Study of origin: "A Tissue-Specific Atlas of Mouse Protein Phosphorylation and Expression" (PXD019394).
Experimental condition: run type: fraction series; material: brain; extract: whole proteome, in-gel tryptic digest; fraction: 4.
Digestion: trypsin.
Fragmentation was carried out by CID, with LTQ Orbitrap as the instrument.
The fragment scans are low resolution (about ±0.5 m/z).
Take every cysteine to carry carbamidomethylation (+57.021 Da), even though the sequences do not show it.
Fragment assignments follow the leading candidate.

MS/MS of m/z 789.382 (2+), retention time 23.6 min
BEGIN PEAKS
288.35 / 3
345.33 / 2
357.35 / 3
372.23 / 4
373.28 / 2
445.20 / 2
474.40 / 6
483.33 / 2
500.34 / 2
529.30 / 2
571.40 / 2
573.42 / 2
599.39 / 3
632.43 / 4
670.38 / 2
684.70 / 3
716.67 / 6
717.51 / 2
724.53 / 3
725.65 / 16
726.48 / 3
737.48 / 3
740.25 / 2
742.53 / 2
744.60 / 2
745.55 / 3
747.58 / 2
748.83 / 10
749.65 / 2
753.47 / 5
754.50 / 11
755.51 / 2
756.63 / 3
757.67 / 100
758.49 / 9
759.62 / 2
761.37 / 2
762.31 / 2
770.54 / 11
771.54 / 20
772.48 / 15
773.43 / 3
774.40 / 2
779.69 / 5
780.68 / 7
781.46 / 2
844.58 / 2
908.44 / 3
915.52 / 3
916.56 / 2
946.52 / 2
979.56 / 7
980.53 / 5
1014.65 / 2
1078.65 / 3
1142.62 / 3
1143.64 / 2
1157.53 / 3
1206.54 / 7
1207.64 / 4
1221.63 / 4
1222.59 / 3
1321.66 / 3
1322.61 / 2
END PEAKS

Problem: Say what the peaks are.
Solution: 357.35 -> y3 +PLK, 632.43 -> y5 +M(ox)Q, 761.37 -> y6 +E, 908.44 -> y7 +M(ox), 979.56 -> y8 +A, 1078.65 -> y9 +V, 1321.66 -> y12 +DGA, 725.65 -> y13^2 +Q, 372.23 -> b3 +KQD, 500.34 -> b5 +GA, 599.39 -> b6 +V, 670.38 -> b7 +A, 946.52 -> b9 +M(ox)E, 1221.63 -> b11 +M(ox)Q, 483.33 -> b5-NH3, 980.53 -> y8 iso1, 1222.59 -> b11 iso1, 1322.61 -> y12 iso1

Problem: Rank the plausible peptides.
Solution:
  KQDGAVAM(ox)EM(ox)QPLK (good)

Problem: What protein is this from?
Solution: Calcium-transporting ATPase (Atp2b3, Q0VF55), residues 322 to 335.

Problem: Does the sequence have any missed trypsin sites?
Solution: The sequence shows 1: after K1.

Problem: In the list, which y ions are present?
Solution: y3, y5, y6, y7, y8, y9, y12 and y13.

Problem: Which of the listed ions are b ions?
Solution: b3, b5, b6, b7, b9 and b11.